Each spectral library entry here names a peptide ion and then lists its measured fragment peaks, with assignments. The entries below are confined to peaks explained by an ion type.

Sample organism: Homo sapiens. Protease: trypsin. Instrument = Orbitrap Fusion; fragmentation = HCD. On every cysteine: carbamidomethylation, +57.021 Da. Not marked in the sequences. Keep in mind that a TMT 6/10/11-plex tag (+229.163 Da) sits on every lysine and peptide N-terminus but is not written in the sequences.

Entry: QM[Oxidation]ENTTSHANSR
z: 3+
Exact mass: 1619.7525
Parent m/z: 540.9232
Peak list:
m/z=175.119; int=0.20; label=y1 | m/z=209.103; int=0.18; label=int HA | m/z=225.096; int=0.20; label=int SH
m/z=292.648; int=0.59; label=y5++ | m/z=330.238; int=0.19; label=a1 | m/z=336.162; int=0.18; label=y6++
m/z=358.228; int=0.33; label=b1 | m/z=376.195; int=0.30; label=y3 | m/z=447.233; int=1.00; label=y4
m/z=505.270; int=0.22; label=b2 | m/z=584.287; int=0.60; label=y5 | m/z=671.325; int=0.83; label=y6
m/z=772.376; int=0.37; label=y7
$$$$
P(correct): 99%

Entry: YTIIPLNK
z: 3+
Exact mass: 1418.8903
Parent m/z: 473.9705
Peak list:
m/z=136.076; int=0.03; label=Y immonium | m/z=183.149; int=0.49; label=int IP-CO | m/z=211.144; int=0.15; label=int IP
m/z=230.169; int=0.57; label=tag ion | m/z=325.187; int=0.03; label=int PLN | m/z=342.214; int=0.03; label=y4-NH3++
m/z=350.730; int=0.12; label=y4++ | m/z=365.236; int=0.06; label=a1 | m/z=376.275; int=0.47; label=y1
m/z=393.231; int=0.25; label=b1 | m/z=466.282; int=0.09; label=a2 | m/z=476.270; int=0.13; label=b2-H2O
m/z=490.317; int=0.98; label=y2 | m/z=494.279; int=1.00; label=b2 | m/z=579.367; int=0.26; label=a3
m/z=586.378; int=0.05; label=y3-NH3 | m/z=589.349; int=0.14; label=b3-H2O | m/z=603.400; int=0.43; label=y3
m/z=607.363; int=0.97; label=b3 | m/z=692.453; int=0.06; label=a4 | m/z=700.454; int=0.49; label=y4
m/z=720.448; int=0.37; label=b4
$$$$
P(correct): 99%